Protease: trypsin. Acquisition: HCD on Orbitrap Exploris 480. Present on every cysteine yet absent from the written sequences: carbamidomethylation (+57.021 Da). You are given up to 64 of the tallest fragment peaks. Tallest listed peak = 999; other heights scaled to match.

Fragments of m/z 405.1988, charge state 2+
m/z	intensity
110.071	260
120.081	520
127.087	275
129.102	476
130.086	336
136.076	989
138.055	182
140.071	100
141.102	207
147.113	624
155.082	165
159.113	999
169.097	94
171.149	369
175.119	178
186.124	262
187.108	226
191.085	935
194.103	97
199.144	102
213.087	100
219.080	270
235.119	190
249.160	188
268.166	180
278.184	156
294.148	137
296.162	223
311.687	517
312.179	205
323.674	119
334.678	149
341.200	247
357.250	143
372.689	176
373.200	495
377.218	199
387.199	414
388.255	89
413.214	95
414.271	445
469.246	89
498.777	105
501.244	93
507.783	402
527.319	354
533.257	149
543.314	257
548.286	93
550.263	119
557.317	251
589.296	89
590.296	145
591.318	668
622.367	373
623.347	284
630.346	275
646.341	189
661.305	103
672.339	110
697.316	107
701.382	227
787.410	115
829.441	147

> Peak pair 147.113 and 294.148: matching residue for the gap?
The difference is 147.035, which corresponds to methionine (M) with oxidation, residue mass 147.035.

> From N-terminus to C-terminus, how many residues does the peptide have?
A total of 7 residues.

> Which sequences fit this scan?
M[Oxidation]APSIM[Oxidation]K (confidence 0.98)

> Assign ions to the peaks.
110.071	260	unknown
120.081	520	unknown
127.087	275	unknown
129.102	476	y1-H2O
130.086	336	y1-NH3
136.076	989	unknown
138.055	182	unknown
140.071	100	unknown
141.102	207	unknown
147.113	624	y1
155.082	165	b2-CH4SO
159.113	999	unknown
169.097	94	unknown
171.149	369	unknown
175.119	178	unknown
186.124	262	unknown
187.108	226	unknown
191.085	935	a2
194.103	97	unknown
199.144	102	unknown
213.087	100	unknown
219.080	270	b2
235.119	190	unknown
249.160	188	unknown
268.166	180	unknown
278.184	156	unknown
294.148	137	y2
296.162	223	y5^2
311.687	517	unknown
312.179	205	unknown
323.674	119	unknown
334.678	149	unknown
341.200	247	unknown
357.250	143	unknown
372.689	176	unknown
373.200	495	precursor-CH4SO^2
377.218	199	unknown
387.199	414	unknown
388.255	89	unknown
413.214	95	unknown
414.271	445	unknown
469.246	89	unknown
498.777	105	unknown
501.244	93	unknown
507.783	402	unknown
527.319	354	y5-CH4SO
533.257	149	unknown
543.314	257	unknown
548.286	93	unknown
550.263	119	unknown
557.317	251	unknown
589.296	89	unknown
590.296	145	unknown
591.318	668	y5
622.367	373	unknown
623.347	284	unknown
630.346	275	unknown
646.341	189	unknown
661.305	103	unknown
672.339	110	unknown
697.316	107	unknown
701.382	227	unknown
787.410	115	unknown
829.441	147	unknown

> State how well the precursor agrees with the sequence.
The m/z should be 405.1984 in theory, so the error is +0.9 ppm.

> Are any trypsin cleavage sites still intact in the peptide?
Missed cleavages: none.

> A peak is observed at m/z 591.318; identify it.
m/z 591.318, ion y5, the last 5 residues (PSIMK), charge 1+.